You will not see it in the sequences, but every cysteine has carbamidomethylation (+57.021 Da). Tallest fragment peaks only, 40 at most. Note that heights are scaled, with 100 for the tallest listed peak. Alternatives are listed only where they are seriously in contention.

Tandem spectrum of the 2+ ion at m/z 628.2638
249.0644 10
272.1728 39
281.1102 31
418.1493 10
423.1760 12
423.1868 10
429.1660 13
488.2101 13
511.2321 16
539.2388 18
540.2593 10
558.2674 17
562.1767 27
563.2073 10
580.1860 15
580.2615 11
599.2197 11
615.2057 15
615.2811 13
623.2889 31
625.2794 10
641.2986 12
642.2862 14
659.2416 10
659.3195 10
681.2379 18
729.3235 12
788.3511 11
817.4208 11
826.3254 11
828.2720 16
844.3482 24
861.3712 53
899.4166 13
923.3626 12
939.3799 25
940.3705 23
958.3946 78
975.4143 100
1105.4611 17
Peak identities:
m/z 272.1728: a2
m/z 281.1102: y2
m/z 540.2593: b5-18
m/z 558.2674: b5
m/z 580.1860: y5-17
m/z 641.2986: b6-18
m/z 642.2862: b6-17
m/z 659.3195: b6
m/z 681.2379: y6-17
m/z 729.3235: b7-17
m/z 844.3482: b8-17
m/z 861.3712: b8
m/z 958.3946: b9-17
m/z 975.4143: b9
m/z 1105.4611: b10-17
Best hit: WLGNSTSDNFD
Certainty: likely
Measured neutral mass: 1254.513 Da

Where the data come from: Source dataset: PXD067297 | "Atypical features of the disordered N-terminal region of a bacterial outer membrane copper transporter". The specimen is from Caulobacter vibrioides NA1000. Sample details: strain: NA1000; medium: PYE. Digestion protease: trypsin. The mass spectrometer was timsTOF Pro.